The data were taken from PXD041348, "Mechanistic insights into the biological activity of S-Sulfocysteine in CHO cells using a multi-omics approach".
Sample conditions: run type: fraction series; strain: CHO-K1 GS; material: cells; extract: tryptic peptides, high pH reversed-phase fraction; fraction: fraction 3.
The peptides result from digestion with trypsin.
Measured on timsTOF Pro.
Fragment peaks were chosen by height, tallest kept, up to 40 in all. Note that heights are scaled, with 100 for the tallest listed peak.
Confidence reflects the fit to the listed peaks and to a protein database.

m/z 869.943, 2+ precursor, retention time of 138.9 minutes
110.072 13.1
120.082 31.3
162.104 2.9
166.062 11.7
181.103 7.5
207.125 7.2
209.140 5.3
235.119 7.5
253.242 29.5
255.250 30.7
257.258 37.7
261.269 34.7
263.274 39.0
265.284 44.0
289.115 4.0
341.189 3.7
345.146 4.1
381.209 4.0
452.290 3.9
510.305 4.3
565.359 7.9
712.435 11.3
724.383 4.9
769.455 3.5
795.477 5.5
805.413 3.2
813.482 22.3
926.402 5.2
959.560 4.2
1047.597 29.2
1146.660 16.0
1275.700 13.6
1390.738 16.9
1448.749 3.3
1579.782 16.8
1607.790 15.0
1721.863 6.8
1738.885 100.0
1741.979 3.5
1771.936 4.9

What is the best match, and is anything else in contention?
#1 [TMTpro]-FIFTPHVEDGC[Carbamidomethyl]L (high, 99%)

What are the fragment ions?
110.072 = immonium H, 120.082 = immonium F, 452.290 = b1, 565.359 = b2, 712.435 = b3, 724.383 = b10++, 795.477 = b4-H2O, 813.482 = b4, 926.402 = y8, 1047.597 = b6, 1146.660 = b7, 1275.700 = b8, 1390.738 = b9, 1579.782 = a11, 1607.790 = b11, 1738.885 = p

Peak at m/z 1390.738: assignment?
m/z 1390.738: b9, the first 9 residues (FIFTPHVED), charge 1+.

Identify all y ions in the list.
y8.

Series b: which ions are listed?
b1, b2, b3, b4, b6, b7, b8, b9, b10 and b11.